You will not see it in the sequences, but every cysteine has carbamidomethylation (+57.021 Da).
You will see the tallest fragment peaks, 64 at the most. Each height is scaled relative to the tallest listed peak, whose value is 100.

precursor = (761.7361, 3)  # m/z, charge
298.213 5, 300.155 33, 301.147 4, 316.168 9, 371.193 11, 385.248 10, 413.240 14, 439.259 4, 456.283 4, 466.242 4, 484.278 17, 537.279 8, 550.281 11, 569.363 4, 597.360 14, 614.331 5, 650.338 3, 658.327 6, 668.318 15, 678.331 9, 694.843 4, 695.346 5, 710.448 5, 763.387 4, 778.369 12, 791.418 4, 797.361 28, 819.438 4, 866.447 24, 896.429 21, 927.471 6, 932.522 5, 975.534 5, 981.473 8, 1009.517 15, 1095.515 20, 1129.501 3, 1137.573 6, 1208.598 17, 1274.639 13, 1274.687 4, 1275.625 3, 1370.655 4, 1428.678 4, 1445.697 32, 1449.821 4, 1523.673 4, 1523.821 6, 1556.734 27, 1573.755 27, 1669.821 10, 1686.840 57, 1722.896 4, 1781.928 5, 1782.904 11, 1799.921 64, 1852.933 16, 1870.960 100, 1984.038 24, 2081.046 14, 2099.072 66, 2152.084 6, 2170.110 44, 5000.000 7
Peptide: LADIALLQGNHQIVEMAYQR
Reliability: 99%
Other contenders: none close
Molecular formula: C100H163N29O30S | Precursor error: +1.0 ppm | Precursor neutral mass: 2282.186 Da | Stretches of unproven order: Y18-R20
Fragment assignments:
298.213 5 <int(IAL)>, 300.155 33 <b3>, 301.147 4 <unknown>, 316.168 9 <unknown>, 371.193 11 <int(ADIA)>, 385.248 10 <a4>, 413.240 14 <b4>, 439.259 4 <unknown>, 456.283 4 <a5>, 466.242 4 <y3>, 484.278 17 <b5>, 537.279 8 <y4>, 550.281 11 <unknown>, 569.363 4 <a6>, 597.360 14 <b6>, 614.331 5 <unknown>, 650.338 3 <unknown>, 658.327 6 <unknown>, 668.318 15 <y5>, 678.331 9 <unknown>, 694.843 4 <y11++>, 695.346 5 <y11++ 13C>, 710.448 5 <b7>, 763.387 4 <unknown>, 778.369 12 <y13-H2O++>, 791.418 4 <unknown>, 797.361 28 <y6>, 819.438 4 <unknown>, 866.447 24 <unknown>, 896.429 21 <y7>, 927.471 6 <y16-NH3++>, 932.522 5 <unknown>, 975.534 5 <unknown>, 981.473 8 <unknown>, 1009.517 15 <y8>, 1095.515 20 <unknown>, 1129.501 3 <unknown>, 1137.573 6 <y9>, 1208.598 17 <unknown>, 1274.639 13 <y10>, 1274.687 4 <b12>, 1275.625 3 <unknown>, 1370.655 4 <y11-H2O>, 1428.678 4 <y12-NH3>, 1445.697 32 <y12>, 1449.821 4 <unknown>, 1523.673 4 <unknown>, 1523.821 6 <unknown>, 1556.734 27 <y13-NH3>, 1573.755 27 <y13>, 1669.821 10 <y14-NH3>, 1686.840 57 <y14>, 1722.896 4 <unknown>, 1781.928 5 <y15-H2O>, 1782.904 11 <y15-NH3>, 1799.921 64 <y15>, 1852.933 16 <unknown>, 1870.960 100 <y16>, 1984.038 24 <y17>, 2081.046 14 <y18-H2O>, 2099.072 66 <y18>, 2152.084 6 <y19-H2O>, 2170.110 44 <y19>, 5000.000 7 <unknown>

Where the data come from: In terms of species, the sample is from Adineta vaga. Sample details: material: whole animal soluble protein extract. The proteins had been digested by trypsin. MS/MS acquired on timsTOF Pro.